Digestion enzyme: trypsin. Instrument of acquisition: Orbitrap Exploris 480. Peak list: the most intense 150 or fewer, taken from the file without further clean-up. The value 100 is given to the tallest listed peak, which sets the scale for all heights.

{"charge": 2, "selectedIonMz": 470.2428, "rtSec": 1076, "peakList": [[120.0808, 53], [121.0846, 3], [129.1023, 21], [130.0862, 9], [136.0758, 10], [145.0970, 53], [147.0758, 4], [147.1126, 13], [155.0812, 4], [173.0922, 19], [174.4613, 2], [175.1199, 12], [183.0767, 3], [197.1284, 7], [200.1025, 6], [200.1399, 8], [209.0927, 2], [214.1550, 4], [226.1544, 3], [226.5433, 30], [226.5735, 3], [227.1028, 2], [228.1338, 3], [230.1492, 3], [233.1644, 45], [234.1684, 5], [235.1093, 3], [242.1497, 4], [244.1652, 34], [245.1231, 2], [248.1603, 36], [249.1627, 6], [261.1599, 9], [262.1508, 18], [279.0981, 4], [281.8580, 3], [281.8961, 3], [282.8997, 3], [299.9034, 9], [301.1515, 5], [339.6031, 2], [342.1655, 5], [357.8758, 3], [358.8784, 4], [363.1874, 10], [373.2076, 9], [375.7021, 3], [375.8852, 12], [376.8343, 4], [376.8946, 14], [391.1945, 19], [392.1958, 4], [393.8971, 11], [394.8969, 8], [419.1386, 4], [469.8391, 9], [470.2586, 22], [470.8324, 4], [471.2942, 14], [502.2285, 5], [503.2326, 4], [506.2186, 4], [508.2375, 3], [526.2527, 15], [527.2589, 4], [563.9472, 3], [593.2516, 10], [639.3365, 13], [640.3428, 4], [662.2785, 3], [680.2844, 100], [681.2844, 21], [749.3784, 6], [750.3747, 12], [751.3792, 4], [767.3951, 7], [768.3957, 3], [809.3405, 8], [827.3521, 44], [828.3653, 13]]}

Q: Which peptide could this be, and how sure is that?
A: TAQIYDTK
Confidence: 0.99

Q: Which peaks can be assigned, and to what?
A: y1 147.11, y2 248.16, y3 363.19, y4 526.25, y5 639.34, y6 767.40, b2 173.09, b3 301.15, y1-H2O 129.10, y1-NH3 130.09, y2-H2O 230.15, y4-H2O 508.24, y6-H2O 749.38, y6-NH3 750.37, b2-H2O 155.08, a2 145.10, immonium Y 136.08, y2 13C 249.16, y4 13C 527.26, y5 13C 640.34, y6-NH3 13C 751.38, y6 13C 768.40
Probable second peptide in the scan: IFSSDESR [z=2] - y1 175.12, b2 261.16, y2 262.15, y3 391.19, y4 506.22, y5 593.25, y6 680.28, y7 827.35